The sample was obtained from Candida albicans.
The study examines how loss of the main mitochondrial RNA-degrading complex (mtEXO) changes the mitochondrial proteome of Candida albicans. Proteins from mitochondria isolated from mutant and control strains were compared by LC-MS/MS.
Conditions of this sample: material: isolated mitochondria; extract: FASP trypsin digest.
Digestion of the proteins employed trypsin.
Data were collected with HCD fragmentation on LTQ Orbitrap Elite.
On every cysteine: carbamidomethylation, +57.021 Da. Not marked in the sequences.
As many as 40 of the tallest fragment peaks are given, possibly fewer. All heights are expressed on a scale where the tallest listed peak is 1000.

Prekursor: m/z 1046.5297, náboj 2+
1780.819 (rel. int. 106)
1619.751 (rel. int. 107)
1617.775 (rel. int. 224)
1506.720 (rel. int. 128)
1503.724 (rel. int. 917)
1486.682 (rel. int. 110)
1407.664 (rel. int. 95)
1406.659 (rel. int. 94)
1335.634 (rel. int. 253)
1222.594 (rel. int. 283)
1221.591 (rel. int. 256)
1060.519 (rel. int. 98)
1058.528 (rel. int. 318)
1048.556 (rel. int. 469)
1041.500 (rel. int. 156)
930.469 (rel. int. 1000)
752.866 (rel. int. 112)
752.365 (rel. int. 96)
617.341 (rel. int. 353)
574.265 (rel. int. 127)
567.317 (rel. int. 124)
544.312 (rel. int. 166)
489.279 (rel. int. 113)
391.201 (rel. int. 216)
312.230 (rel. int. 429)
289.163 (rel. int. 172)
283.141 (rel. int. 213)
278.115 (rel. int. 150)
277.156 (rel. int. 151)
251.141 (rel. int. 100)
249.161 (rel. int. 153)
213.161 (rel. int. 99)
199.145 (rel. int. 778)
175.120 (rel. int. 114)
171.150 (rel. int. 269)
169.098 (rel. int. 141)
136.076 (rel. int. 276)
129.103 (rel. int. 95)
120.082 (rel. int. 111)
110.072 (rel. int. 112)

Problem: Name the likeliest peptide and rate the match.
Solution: VVLYNPANYQPTDQSLGGR
Probability correct: 0.99
Close rivals: none in contention

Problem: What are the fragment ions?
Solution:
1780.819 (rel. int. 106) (y16)
1619.751 (rel. int. 107) (n/a)
1617.775 (rel. int. 224) (y15)
1506.720 (rel. int. 128) (n/a)
1503.724 (rel. int. 917) (y14)
1486.682 (rel. int. 110) (n/a)
1407.664 (rel. int. 95) (y13 13C)
1406.659 (rel. int. 94) (y13)
1335.634 (rel. int. 253) (y12)
1222.594 (rel. int. 283) (y11 13C)
1221.591 (rel. int. 256) (y11)
1060.519 (rel. int. 98) (n/a)
1058.528 (rel. int. 318) (y10)
1048.556 (rel. int. 469) (n/a)
1041.500 (rel. int. 156) (y10-NH3)
930.469 (rel. int. 1000) (y9)
752.866 (rel. int. 112) (y14++ 13C)
752.365 (rel. int. 96) (y14++)
617.341 (rel. int. 353) (y6)
574.265 (rel. int. 127) (int PANYQ)
567.317 (rel. int. 124) (n/a)
544.312 (rel. int. 166) (n/a)
489.279 (rel. int. 113) (y5)
391.201 (rel. int. 216) (int LYN)
312.230 (rel. int. 429) (b3)
289.163 (rel. int. 172) (y3)
283.141 (rel. int. 213) (int NPA)
278.115 (rel. int. 150) (int YN)
277.156 (rel. int. 151) (int LY)
251.141 (rel. int. 100) (n/a)
249.161 (rel. int. 153) (int LY-CO)
213.161 (rel. int. 99) (int VL)
199.145 (rel. int. 778) (b2)
175.120 (rel. int. 114) (y1)
171.150 (rel. int. 269) (a2)
169.098 (rel. int. 141) (int PA)
136.076 (rel. int. 276) (imm(Y))
129.103 (rel. int. 95) (n/a)
120.082 (rel. int. 111) (n/a)
110.072 (rel. int. 112) (n/a)

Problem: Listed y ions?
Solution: y1, y3, y5, y6, y9, y10, y11, y12, y13, y14, y15 and y16.